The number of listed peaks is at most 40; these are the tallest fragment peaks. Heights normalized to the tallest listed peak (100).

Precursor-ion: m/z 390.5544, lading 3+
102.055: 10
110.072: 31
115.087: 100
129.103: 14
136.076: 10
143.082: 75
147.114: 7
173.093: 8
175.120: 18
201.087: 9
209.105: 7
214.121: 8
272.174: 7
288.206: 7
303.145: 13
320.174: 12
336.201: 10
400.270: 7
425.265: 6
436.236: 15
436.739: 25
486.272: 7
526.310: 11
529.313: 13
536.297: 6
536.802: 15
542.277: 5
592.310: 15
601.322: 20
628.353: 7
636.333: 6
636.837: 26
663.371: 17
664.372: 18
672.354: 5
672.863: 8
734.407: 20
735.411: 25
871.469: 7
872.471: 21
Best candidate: YHGALVEKPR (90%)
Chemical formula: C53H84N16O14; Calculated mass: 1168.6353 Da; Error: +5.2 ppm; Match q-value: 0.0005; From protein: Cobalamin biosynthesis protein CobD (cobD, A0A4P6I093)
Peak assignments:
102.055  immonium E
110.072  immonium H
136.076  immonium Y
175.120  y1
272.174  y2
336.201  y9+++
400.270  y3
529.313  y4
542.277  b5

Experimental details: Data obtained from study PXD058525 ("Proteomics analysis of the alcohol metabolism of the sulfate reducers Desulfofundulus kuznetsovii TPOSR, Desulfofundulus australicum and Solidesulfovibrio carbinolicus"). Sample conditions: material: cells; genotype: wild type; treatment: electron donor: methanol; dose: 20 mM; medium: sulfate basal medium with cobalt and vitamin B12; time: mid-exponential phase. The digestion used trypsin. Instrument: Orbitrap Exploris 480; fragmentation: HCD.